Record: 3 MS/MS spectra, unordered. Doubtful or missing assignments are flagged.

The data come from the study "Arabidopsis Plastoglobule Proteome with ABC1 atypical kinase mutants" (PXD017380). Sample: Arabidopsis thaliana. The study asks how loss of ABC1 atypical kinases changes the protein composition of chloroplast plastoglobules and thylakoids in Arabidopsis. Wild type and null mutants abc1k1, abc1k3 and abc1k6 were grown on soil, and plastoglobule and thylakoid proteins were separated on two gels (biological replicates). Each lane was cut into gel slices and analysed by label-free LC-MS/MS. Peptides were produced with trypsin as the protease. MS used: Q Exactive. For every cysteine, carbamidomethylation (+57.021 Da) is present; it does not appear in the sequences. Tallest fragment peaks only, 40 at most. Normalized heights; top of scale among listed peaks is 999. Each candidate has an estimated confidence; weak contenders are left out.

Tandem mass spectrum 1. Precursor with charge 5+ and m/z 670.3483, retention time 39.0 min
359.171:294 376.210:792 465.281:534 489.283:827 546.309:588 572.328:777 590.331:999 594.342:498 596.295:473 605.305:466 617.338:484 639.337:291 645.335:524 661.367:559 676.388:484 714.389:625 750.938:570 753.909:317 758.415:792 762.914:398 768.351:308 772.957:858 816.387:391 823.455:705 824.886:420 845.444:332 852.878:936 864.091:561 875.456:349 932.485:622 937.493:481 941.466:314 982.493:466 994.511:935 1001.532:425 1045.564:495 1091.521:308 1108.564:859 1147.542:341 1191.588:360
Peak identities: y4 489.283, y5 590.331, y6 661.367, y7 758.415, y8 845.444, y9 932.485, y10 1045.564, b4 465.281, b6 676.388, b7 823.455, b8 937.493, b9 994.511, b10 1108.564, b11²⁺ 605.305, b23³⁺ 864.091, y3-NH3 359.171, b10-NH3 1091.521, b11-H2O 1191.588, b11-H2O²⁺ 596.295
Proposed sequence: IITHPNFNGNTLDNDIM(+15.99)LIKLSSPATLNSR, carrying a sodium ion in place of a proton (+21.982 Da) at an undetermined site
Posterior probability: 40%

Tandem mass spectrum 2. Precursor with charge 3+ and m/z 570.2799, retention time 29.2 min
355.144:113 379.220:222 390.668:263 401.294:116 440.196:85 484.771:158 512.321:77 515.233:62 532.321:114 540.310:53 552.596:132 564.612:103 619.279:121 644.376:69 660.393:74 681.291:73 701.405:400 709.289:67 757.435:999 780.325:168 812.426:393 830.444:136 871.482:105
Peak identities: y3 401.294, y5 644.376, y6 701.405, y7 830.444, b6 709.289, b6²⁺ 355.144, b7 780.325, b7²⁺ 390.668, b8²⁺ 440.196, y4-H2O 512.321, y7-H2O 812.426, a6 681.291, p-NH3³⁺ 564.612
Proposed sequence: NEGRDLAVEGNEIIR + an aluminium ion in place of three protons (+23.958 Da) (site open)
Posterior probability: 40%

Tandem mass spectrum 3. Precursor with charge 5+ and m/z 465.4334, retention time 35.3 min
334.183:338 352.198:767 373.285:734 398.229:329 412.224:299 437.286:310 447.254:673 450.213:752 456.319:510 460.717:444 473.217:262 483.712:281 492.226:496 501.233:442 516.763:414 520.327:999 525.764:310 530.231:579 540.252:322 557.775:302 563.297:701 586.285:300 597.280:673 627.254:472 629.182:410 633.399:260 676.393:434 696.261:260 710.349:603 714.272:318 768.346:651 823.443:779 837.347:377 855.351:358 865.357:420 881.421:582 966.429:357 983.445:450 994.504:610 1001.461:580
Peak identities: y3 373.285, y5 633.399, y8 1001.461, y8²⁺ 501.233, y9²⁺ 557.775, y15²⁺ 881.421, b7 823.443, b7²⁺ 412.224, b9 994.504, y4-CH4SO 456.319, y8-H2O 983.445, y8-H2O²⁺ 492.226, b15-NH3²⁺ 837.347, int(ITH) 352.198, int(THPN) 450.213, int(PNFN) 473.217
Proposed sequence: IITHPNFNGNTLDNDIM(+15.99)LIK + an aluminium ion in place of three protons (+23.958 Da) (site open)
Posterior probability: 40%